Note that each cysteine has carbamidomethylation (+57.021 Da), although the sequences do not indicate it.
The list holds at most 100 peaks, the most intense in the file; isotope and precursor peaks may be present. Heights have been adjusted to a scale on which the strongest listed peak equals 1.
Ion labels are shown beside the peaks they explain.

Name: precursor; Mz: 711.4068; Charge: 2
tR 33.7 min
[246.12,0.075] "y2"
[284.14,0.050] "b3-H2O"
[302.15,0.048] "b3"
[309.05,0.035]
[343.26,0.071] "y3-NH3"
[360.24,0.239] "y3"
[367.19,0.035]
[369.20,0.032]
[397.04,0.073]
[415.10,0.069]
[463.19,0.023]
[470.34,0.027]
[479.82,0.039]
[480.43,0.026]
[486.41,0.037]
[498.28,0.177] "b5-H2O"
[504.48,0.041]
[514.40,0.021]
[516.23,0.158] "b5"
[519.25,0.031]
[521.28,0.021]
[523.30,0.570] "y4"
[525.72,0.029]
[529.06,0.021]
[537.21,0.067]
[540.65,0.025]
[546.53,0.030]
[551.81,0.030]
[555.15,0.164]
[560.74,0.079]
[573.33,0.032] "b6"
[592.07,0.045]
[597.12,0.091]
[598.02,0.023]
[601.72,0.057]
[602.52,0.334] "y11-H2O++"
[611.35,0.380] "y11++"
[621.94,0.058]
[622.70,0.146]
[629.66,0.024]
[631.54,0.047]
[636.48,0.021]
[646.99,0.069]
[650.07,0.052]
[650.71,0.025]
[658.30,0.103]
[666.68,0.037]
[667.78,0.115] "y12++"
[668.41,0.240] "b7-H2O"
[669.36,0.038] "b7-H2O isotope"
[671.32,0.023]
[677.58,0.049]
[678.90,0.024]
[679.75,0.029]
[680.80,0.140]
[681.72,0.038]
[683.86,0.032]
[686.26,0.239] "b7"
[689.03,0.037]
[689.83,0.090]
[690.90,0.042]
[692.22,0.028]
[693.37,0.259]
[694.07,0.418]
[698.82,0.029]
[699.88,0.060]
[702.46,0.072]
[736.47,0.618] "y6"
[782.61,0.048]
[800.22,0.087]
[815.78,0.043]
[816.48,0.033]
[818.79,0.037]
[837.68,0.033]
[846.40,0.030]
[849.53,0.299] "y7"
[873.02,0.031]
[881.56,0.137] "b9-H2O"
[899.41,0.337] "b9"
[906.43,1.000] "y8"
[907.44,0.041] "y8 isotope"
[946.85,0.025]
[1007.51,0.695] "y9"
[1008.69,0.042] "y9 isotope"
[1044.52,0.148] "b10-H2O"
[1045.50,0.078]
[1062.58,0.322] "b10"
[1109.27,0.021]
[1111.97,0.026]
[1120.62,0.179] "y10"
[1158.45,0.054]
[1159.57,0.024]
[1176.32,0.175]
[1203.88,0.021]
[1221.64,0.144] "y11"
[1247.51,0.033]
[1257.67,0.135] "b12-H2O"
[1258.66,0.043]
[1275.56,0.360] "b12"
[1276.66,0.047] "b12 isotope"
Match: SITLTGINVYNVK
Match confidence: 0.99
Elemental formula: C64H108N16O20; Theoretical neutral mass: 1420.7926 Da; Precursor mass error: +4.5 ppm; Bond coverage: 11 of 12; Protein match: ATP-dependent 6-phosphofructokinase (pfk, O15648); Protein positions: 118-130; Organism: Trypanosoma brucei; Precursor neutral mass: 1420.799 Da

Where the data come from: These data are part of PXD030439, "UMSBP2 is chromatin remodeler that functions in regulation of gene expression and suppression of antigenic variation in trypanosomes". The biological source of the sample is Trypanosoma brucei. Recorded for this sample: material: cell lysate; treatment: affinity pull-down with TbUMSBP2 bait; extract: high-salt eluate, SDS-PAGE gel band, tryptic digest. Enzyme used for proteolysis: trypsin. Tandem mass spectra were obtained on LTQ Orbitrap by means of CID fragmentation. Fragment tolerance: 0.5 m/z.